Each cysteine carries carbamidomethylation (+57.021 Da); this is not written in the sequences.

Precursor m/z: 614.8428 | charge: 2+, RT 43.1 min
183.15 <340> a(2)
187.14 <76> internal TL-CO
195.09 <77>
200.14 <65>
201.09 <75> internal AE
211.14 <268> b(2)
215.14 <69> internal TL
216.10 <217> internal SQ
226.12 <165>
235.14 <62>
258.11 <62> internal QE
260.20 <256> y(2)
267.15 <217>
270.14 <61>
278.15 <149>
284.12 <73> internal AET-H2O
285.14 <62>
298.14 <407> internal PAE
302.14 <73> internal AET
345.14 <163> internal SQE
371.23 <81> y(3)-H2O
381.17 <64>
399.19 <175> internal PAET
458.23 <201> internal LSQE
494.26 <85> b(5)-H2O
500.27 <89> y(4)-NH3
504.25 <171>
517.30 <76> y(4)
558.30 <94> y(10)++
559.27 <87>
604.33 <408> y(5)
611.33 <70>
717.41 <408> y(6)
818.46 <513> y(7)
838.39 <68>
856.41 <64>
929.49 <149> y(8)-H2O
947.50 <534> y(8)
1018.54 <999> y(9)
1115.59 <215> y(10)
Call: LPAETLSQELK (firm)
Formula: C54H93N13O19; Calculated monoisotopic mass: 1227.6711 Da; Mass error: -0.0 ppm; Intensity explained: 82%; Backbone bonds with an ion: 8 of 10; Species: Leishmania mexicana; Precursor neutral mass: 1227.671 Da

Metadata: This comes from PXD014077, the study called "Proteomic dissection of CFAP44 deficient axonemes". Organism(s): Leishmania mexicana MHOM/GT/2001/U1103. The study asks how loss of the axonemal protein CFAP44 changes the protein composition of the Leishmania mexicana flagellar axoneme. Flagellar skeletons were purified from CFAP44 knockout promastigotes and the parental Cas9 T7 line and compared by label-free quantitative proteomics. Recorded for this sample: strain: MHOM/GT/2001/U1103 Cas9 T7; material: flagellar skeletons (axonemes) of promastigotes; genotype: parental (Cas9 T7); extract: detergent- and salt-insoluble flagellar skeleton fraction. The proteins had been digested by trypsin. Fragment spectra were generated by HCD and measured on Q Exactive.